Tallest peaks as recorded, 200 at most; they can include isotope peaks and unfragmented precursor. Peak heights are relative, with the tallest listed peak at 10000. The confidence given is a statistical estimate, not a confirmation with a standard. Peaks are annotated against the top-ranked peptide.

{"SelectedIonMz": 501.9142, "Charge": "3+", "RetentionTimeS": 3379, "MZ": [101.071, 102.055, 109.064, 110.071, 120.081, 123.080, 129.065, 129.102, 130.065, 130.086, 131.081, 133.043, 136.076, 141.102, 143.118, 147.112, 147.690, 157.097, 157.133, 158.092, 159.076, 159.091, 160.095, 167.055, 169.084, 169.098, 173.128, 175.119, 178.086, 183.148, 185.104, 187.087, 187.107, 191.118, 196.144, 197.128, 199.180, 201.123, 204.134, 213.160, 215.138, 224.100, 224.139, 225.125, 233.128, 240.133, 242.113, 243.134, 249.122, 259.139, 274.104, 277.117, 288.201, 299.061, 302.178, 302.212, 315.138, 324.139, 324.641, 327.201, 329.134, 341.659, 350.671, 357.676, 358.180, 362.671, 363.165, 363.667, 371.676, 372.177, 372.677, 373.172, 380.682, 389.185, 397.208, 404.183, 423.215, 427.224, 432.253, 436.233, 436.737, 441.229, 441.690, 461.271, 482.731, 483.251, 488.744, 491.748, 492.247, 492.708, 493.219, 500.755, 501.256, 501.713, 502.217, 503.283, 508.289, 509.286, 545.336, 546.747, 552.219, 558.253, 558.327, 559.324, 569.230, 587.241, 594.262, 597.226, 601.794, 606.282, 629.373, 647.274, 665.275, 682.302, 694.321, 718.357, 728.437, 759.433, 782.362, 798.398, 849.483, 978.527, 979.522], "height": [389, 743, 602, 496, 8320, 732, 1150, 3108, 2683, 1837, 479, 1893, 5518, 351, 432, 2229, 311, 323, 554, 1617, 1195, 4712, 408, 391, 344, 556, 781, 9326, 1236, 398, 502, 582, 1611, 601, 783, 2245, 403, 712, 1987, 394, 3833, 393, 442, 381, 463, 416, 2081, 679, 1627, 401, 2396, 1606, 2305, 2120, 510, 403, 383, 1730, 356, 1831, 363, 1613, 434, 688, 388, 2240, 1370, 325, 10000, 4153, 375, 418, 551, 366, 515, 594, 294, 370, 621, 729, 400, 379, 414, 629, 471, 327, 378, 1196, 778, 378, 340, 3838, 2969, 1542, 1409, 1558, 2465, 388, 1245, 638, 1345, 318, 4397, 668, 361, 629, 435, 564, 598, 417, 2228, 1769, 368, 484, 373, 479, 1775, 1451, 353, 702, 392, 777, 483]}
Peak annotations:
m/z 147.112: y1
m/z 204.134: y2
m/z 461.271: y5
m/z 558.327: y6
m/z 718.357: y7
m/z 159.076: b2
m/z 274.104: b3
m/z 373.172: b4
m/z 129.102: y1-H2O
m/z 130.086: y1-NH3
m/z 187.107: y2-NH3
m/z 350.671: y7-H2O^2
m/z 131.081: a2
m/z 133.043: imm(C(cam))
m/z 159.091: imm(W)
m/z 160.095: imm(W) iso1
Best hit: TGDVVGAWC(+57.02)PSGIGK
Confidence in the match: 99%
Modifications: carbamidomethylation on C9
Molecular formula: C65H102N18O21S
Explained intensity: 18%
Backbone bonds with an ion: 8 of 14
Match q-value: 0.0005
Protein's organism: Phaeodactylum tricornutum

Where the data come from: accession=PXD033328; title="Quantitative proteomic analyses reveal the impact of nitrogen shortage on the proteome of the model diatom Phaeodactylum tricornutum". The sample originates from Phaeodactylum tricornutum. Sample conditions: strain: Pt1 CCMP2561; material: cells; time: 7 days. The protease used was trypsin. The spectra come from Q Exactive HF, and fragmentation was by HCD.